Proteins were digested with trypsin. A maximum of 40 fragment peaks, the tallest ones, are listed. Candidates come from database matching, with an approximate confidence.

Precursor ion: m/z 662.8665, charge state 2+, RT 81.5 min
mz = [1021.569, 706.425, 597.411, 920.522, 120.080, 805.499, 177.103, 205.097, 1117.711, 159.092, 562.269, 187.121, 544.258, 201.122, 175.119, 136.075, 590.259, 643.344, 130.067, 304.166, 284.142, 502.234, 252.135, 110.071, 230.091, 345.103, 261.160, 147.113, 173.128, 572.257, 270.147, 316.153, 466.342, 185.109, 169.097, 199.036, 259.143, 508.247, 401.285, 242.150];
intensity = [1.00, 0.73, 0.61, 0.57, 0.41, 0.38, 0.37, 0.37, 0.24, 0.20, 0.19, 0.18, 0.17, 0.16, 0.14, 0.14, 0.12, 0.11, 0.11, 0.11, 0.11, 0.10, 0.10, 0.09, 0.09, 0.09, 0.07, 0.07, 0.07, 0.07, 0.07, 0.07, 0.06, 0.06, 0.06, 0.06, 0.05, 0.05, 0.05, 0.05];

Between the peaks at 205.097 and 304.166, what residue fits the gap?
The spacing comes out at 99.069. That corresponds to valine (V), residue mass 99.068.

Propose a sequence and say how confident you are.
GFVTDVFSAIIR, very strong

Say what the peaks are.
120.080 = imm F, 173.128 = VT-CO internal, 175.119 = y1, 177.103 = a2, 201.122 = VT internal, 205.097 = b2, 304.166 = b3, 316.153 = VTD internal, 401.285 = y3, 502.234 = b5-H2O, 706.425 = y6, 805.499 = y7, 920.522 = y8, 1021.569 = y9

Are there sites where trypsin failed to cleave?
None were missed.

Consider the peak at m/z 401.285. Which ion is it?
The signal at m/z 401.285 is annotated y3: the last 3 residues (IIR), charge 1+.

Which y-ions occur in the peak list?
y1, y3, y6, y7, y8 and y9.

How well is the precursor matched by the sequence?
Error -0.2 ppm vs. calculated m/z 662.8666.